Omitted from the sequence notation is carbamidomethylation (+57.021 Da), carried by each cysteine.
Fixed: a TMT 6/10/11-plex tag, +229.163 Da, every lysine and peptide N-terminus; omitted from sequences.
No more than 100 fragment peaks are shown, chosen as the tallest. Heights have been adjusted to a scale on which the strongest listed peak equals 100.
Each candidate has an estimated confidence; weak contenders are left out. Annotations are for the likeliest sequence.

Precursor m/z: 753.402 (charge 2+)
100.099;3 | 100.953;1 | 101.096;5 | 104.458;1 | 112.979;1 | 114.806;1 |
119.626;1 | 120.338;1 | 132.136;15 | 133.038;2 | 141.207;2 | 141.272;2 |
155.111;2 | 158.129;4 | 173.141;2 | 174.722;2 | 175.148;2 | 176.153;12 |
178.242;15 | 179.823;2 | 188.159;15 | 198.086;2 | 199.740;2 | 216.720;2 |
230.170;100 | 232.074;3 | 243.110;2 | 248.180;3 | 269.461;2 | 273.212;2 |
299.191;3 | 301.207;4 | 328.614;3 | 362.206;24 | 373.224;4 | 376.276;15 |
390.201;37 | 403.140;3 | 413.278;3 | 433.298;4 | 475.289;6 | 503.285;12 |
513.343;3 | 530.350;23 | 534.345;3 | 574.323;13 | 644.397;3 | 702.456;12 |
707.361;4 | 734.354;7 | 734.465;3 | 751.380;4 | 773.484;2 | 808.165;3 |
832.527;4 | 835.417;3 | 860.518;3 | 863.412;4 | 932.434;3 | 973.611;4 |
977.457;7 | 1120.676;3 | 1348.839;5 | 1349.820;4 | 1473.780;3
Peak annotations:
cleaved tag 230.170
a1 362.206
y1 376.276
b1 390.201
int. CQN 403.140
y2 433.298
a2 475.289
b2 503.285
y3 530.350
b3 574.323
y4 644.397
b4 734.354
Candidate: CIACQNPGK (firm, 99%)
PTMs: only the fixed ones
Chemical formula: C57[13C]8H110N16[15N]2O18S2
Calculated monoisotopic mass: 1504.7896 Da
Bond coverage: 8 of 8
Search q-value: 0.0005
Protein's organism: Homo sapiens

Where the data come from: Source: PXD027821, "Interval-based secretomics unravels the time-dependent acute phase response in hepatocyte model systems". Taxonomy: Homo sapiens. Experimental condition: material: secretome (cell culture supernatant). The proteins were cleaved with trypsin. The instrument was Q Exactive.